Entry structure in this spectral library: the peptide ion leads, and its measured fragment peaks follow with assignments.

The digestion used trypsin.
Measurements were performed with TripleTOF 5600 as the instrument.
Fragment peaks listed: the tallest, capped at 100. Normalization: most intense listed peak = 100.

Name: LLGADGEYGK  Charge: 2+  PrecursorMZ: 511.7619
129.083 3
136.075 2 Y immonium
175.108 2
199.181 14 a2
204.131 2 y2
227.174 13 b2
244.107 4
284.195 2 b3
302.115 3
303.172 2
304.158 2
315.184 3
327.210 2
355.191 2
367.199 9 y3
372.185 2
402.169 2
412.155 2
430.163 2
455.219 3 y9^2
468.240 2
473.254 2
496.239 2 y4
503.256 1 precursor-17^2
508.282 3
509.776 3
543.250 2
547.256 2
548.203 3
553.263 13 y5
554.273 2
557.198 1
558.295 2
575.208 1
579.322 2
588.304 2
593.226 2
602.303 1
619.342 2
632.304 4
636.319 3
646.321 3
650.312 6
662.347 3
668.291 11 y6
687.340 2
689.381 2
703.358 1
718.377 1
721.332 1
732.378 1
737.363 1
739.327 5 y7
742.388 1
744.387 1
746.393 2
749.390 2
751.423 2
752.422 3
755.406 1
761.383 2
778.342 3 y8-18
792.370 2
794.320 1
796.348 100 y8
806.386 2
810.377 1
815.386 1
822.448 4
823.428 1
876.409 1 b9
891.429 1 y9-18
905.445 1
909.436 14 y9
915.425 2
931.500 2
1004.513 4
1089.537 3
ID confidence: almost certain

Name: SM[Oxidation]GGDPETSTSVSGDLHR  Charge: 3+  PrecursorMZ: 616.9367
136.065 42
154.051 26
171.076 26 b2-64
258.118 33
270.151 29
285.193 26
301.155 29
312.168 35
328.158 40
339.169 26
341.183 34
359.133 25
370.198 24
375.193 23
382.171 26
385.205 51
399.239 22
400.175 28
415.202 23
425.255 53 y3
464.151 45 b5
470.250 24
485.291 26
498.271 40
500.244 23
505.250 19
508.238 23
516.207 17
533.276 19
541.278 29
557.271 19
573.297 19
574.331 51
576.307 40
581.295 20
594.320 22
597.312 42 y5
599.325 48
601.326 23
604.291 19
624.300 17
626.329 19
672.314 20
684.342 100 y6
690.244 35 b7
709.324 13
714.380 23
718.372 23
732.356 16
746.413 79
757.323 17
764.370 13
783.404 49 y7
791.286 16 b8
813.366 13
833.378 13
843.458 13
845.485 36
846.878 13
870.443 58 y8
886.411 19
901.478 13
905.451 10
946.523 16
963.441 16
971.499 29 y9
972.407 13
974.468 13
1033.554 23
1058.516 35 y10
1120.583 26
1124.544 6
1146.519 6
1159.546 10
1180.603 6
1461.786 13
1749.875 19
ID confidence: almost certain